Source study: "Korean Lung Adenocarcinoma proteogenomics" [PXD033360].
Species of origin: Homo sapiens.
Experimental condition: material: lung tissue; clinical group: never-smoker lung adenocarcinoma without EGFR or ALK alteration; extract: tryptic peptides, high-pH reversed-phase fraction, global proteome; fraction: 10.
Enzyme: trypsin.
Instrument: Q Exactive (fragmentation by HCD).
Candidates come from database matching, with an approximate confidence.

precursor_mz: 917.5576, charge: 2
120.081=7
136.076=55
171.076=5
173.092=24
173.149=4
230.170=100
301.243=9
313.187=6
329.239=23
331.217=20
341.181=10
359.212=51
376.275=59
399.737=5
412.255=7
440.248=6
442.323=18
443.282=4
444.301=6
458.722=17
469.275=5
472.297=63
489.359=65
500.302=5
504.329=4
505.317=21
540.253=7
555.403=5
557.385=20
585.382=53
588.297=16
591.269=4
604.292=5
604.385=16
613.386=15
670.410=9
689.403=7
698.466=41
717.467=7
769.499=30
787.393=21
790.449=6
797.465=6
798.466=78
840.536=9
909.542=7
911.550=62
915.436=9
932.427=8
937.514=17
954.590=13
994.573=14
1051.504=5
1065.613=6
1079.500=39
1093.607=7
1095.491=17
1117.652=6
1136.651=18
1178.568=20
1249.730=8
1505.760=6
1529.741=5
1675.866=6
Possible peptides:
- (tmt)-ELILAANYLDIK(tmt) (prob. 99%)
Modifications: a TMT 6/10/11-plex tag on the N-terminus and a TMT 6/10/11-plex tag on K12
Chemical formula: C80[13C]8H146N16[15N]2O23
Share of listed intensity explained: 54%
Backbone bonds with an ion: 11 of 11
Source protein: S-phase kinase-associated protein 1 (SKP1, P63208)
Species: Homo sapiens
Precursor neutral mass: 1833.101 Da
Specificity: one end was not made by the enzyme
Residues the ladder does not order: none
Peak annotations: imm Y at 136.076, intact tag at 230.170, a1 at 331.217, b1 at 359.212, y1 at 376.275, a2 at 444.301, b2 at 472.297, y2 at 489.359, a3 at 557.385, b3 at 585.382, y3 at 604.385, b4 at 698.466, y4 at 717.467, b5 at 769.499, b6 at 840.536, b7 at 954.590, y6 at 994.573, y7 at 1065.613, b8 at 1117.652, y8 at 1136.651, y9 at 1249.730